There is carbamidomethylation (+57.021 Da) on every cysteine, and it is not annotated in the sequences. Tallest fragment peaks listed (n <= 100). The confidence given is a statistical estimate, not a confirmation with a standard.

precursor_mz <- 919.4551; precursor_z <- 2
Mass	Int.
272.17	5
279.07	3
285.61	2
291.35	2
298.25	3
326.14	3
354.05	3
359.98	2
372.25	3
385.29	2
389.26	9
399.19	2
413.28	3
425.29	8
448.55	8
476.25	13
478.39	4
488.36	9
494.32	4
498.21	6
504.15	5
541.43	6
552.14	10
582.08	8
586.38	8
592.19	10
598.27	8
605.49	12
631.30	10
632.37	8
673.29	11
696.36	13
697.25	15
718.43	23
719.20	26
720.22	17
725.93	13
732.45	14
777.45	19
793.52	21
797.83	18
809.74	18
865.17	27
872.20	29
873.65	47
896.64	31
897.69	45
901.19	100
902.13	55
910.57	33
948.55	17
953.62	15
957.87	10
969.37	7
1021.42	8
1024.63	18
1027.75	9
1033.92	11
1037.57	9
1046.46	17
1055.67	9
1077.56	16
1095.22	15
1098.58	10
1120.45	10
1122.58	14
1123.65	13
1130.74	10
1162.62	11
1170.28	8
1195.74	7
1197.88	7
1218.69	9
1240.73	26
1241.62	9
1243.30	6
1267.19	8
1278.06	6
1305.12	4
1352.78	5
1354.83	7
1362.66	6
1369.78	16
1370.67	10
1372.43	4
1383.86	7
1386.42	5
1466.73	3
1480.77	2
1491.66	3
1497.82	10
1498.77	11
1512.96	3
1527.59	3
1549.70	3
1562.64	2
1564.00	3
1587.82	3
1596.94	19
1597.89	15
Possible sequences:
- LQVQEYETEIESLEK (99%)
Molecular formula: C80H128N18O31; Explained intensity: 23%; Protein match: GTPase-activating protein BEM3 (BEM3, P32873); Residues: 61-75; Species: Saccharomyces cerevisiae; Order taken from the database: L1-Q2, T8-E9, E14-K15
Assigned peaks:
- y3, 389.26
- y4, 476.25
- y5, 605.49
- y6, 718.43
- y8, 948.55
- y9, 1077.56
- y10, 1240.73
- y11, 1369.78
- y12, 1497.82
- y13, 1596.94
- b5, 598.27
- b9, 1120.45
- b11, 1362.66
- b13, 1562.64
- y3-NH3, 372.25
- y11-NH3, 1352.78
- y12-NH3, 1480.77
- p-H2O++, 910.57
- y10 M+1, 1241.62
- y11 M+1, 1370.67
- y12 M+1, 1498.77
- y13 M+1, 1597.89

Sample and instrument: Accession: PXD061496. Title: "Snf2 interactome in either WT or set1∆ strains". Taxonomy: Saccharomyces cerevisiae. The protein sample was treated with trypsin for digestion. The data come from Orbitrap Fusion. Fragment tolerance: 0.5 m/z.